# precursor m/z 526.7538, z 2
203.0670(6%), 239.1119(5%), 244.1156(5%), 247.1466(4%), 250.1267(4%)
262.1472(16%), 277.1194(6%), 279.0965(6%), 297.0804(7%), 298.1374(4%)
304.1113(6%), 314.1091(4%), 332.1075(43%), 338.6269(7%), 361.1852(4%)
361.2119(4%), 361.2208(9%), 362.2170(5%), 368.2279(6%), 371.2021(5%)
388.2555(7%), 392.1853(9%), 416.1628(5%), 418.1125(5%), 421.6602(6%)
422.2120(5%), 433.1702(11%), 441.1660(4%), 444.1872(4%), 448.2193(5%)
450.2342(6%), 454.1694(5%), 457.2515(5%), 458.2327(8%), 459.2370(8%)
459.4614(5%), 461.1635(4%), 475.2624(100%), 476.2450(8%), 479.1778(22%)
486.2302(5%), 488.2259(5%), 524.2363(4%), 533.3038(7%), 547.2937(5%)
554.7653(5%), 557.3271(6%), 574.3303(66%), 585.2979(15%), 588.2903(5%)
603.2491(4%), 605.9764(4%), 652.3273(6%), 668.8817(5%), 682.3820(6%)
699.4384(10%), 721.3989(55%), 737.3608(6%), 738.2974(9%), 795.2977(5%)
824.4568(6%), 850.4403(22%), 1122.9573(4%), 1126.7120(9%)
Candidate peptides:
#1 SDEFVNVSR	99%
Chemical formula: C44H69N13O17; Calculated mass: 1051.4934 Da; Precursor mass error: -0.4 ppm; Explained intensity: 56%; Backbone bonds with an ion: 6 of 8; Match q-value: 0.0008; Cleavage: one end was not made by the enzyme
Peak identities:
  203.07 b2+
  262.15 y2+
  277.12 int EF
  304.11 a3+
  332.11 b3+
  361.19 int FVN
  361.22 y3+
  457.25 y4-H2O+
  458.23 y4-NH3+
  461.16 b4-H2O+
  475.26 y4+
  479.18 b4+
  574.33 y5+
  721.40 y6+
  850.44 y7+

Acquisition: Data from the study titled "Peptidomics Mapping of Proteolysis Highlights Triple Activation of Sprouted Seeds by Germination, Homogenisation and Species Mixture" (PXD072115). The instrument used was timsTOF Pro.